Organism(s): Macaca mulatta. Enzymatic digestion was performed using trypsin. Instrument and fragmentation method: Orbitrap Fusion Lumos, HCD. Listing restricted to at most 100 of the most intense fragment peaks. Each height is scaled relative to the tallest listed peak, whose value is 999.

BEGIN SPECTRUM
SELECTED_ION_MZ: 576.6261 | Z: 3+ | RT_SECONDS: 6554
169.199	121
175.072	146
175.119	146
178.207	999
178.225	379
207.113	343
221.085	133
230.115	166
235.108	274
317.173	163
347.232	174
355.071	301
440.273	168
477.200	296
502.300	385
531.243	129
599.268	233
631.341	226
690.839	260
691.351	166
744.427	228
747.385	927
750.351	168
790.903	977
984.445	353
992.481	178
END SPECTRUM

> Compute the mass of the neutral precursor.
1726.856 Da [(m/z − 1.00728) × 3].

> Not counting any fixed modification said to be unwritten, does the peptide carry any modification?
No, none.

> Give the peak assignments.
y1+: 175.119
y4+: 502.300
y5+: 631.341
y6+: 744.427
y11++: 690.839
y12++: 747.385
y13++: 790.903
b2+: 235.108
b8+: 984.445
a2+: 207.113

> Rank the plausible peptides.
FSLSRDYDLEDVLR (confidence 99%)

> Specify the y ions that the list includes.
y1, y4, y5, y6, y11, y12 and y13.

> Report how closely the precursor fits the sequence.
With a calculated m/z of 576.6248, the error comes to +2.2 ppm.